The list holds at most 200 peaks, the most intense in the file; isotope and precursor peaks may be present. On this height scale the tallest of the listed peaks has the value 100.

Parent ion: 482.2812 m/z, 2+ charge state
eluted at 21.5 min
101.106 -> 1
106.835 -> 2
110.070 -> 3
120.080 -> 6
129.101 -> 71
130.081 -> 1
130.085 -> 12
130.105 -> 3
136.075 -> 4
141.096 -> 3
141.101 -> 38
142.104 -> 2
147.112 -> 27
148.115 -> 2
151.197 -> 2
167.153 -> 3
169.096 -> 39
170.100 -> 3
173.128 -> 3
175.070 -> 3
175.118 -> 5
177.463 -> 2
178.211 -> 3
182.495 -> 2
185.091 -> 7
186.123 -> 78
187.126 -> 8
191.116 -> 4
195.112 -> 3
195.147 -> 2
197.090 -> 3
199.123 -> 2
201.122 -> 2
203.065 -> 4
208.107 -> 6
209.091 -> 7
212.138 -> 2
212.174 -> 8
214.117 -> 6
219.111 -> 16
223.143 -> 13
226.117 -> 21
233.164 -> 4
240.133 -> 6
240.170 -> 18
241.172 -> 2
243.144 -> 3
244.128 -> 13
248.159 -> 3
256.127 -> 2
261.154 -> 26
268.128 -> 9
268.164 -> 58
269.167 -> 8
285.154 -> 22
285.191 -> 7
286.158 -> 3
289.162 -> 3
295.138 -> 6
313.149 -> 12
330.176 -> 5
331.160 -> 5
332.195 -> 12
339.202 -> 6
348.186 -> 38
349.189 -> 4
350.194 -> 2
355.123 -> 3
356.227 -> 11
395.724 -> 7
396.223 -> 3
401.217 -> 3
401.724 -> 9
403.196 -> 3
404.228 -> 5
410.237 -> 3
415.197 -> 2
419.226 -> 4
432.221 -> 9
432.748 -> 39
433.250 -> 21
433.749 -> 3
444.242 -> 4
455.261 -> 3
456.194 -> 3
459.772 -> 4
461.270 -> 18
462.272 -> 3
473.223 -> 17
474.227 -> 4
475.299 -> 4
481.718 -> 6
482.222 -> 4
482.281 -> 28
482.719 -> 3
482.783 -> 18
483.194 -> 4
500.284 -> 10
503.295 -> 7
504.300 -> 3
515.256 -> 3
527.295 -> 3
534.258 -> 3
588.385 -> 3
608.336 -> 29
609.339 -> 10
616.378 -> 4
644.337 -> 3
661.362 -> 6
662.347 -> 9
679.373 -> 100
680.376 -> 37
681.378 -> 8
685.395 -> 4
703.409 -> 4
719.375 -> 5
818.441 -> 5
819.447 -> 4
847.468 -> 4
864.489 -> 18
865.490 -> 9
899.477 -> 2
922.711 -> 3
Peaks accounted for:
  101.106 immonium K
  120.080 immonium F
  129.101 y1-H2O
  130.085 y1-NH3
  130.105 y1-H2O isotope
  147.112 y1
  148.115 y1 isotope
  173.128 int LS-CO
  191.116 int AF-CO
  201.122 int LS
  219.111 int AF
  243.144 b4-H2O 2+
  244.128 y2-NH3
  261.154 y2
  268.164 b2-NH3
  269.167 b2-NH3 isotope
  285.191 b2
  330.176 y3-H2O
  331.160 y3-NH3
  332.195 int AFL
  339.202 b3-NH3
  348.186 y3
  349.189 y3 isotope
  356.227 b3
  404.228 int K(cam)AF
  419.226 int AFLS
  432.748 y7 2+
  433.250 y7 2+ isotope
  433.749 y7 2+ 2nd isotope
  444.242 y4-NH3
  461.270 y4
  462.272 y4 isotope
  475.299 a4
  482.281 parent 2+
  482.783 parent 2+ isotope
  503.295 b4
  504.300 b4 isotope
  588.385 a5
  608.336 y5
  609.339 y5 isotope
  616.378 b5
  661.362 y6-H2O
  662.347 y6-NH3
  679.373 y6
  680.376 y6 isotope
  681.378 y6 2nd isotope
  685.395 b6-H2O
  703.409 b6
  847.468 y7-NH3
  864.489 y7
  865.490 y7 isotope
Putative peptide: VK(cam)AFLSNK
Estimated probability: 90%
Modified residues: carbamidomethylation on K2
Molecular formula: C44H74N12O12
Mass error: -7.3 ppm
Intensity explained: 59%
Bond coverage: 7 of 7
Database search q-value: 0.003
Protein match: Phosphoenolpyruvate carboxykinase (ATP) (pckA, A5FK68)
Species: Flavobacterium johnsoniae
Precursor neutral mass: 962.548 Da

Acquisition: Origin (species): Flavobacterium johnsoniae UW101. Sample conditions: strain: UW101; material: soluble fraction; extract: SDS-PAGE gel bands, trypsin digest. Protease: trypsin. Mass spectrometer used: Orbitrap Fusion Lumos.